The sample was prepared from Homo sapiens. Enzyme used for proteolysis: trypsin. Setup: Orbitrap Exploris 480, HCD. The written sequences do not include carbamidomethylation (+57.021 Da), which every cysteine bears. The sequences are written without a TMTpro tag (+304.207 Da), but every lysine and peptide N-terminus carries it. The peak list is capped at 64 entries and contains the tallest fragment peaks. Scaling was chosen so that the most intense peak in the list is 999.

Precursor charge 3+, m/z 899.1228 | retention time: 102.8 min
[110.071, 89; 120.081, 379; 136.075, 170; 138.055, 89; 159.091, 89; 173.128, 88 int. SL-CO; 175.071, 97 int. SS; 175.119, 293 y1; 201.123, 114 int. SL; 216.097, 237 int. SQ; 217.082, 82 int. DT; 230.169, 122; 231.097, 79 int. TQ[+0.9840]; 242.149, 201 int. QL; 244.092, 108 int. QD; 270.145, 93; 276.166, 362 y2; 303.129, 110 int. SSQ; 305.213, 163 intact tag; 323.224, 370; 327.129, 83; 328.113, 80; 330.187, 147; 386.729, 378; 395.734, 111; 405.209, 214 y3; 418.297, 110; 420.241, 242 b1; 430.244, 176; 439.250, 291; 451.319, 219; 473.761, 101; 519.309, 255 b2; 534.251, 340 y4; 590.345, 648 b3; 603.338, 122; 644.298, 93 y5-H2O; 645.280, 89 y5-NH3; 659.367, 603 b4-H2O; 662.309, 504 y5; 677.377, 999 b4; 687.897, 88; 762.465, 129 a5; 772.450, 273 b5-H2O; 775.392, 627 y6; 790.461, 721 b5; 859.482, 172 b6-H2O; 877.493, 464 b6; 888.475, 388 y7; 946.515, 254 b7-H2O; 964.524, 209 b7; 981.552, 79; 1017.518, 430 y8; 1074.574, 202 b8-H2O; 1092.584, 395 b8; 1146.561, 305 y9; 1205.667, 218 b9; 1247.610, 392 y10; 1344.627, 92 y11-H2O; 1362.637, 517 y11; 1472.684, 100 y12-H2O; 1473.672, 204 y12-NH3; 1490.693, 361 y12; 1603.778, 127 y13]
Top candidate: DVASLSSQLQDTQ[+0.9840]ELLQEETR (firm)
Formula: C106[13C]7H188N28[15N]2O45; Calculated mass: 2694.3520 Da; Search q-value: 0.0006; Protein: Myosin-11 (MYH11, P35749); Location: 1309-1329; Organism: Homo sapiens; Precursor neutral mass: 2694.347 Da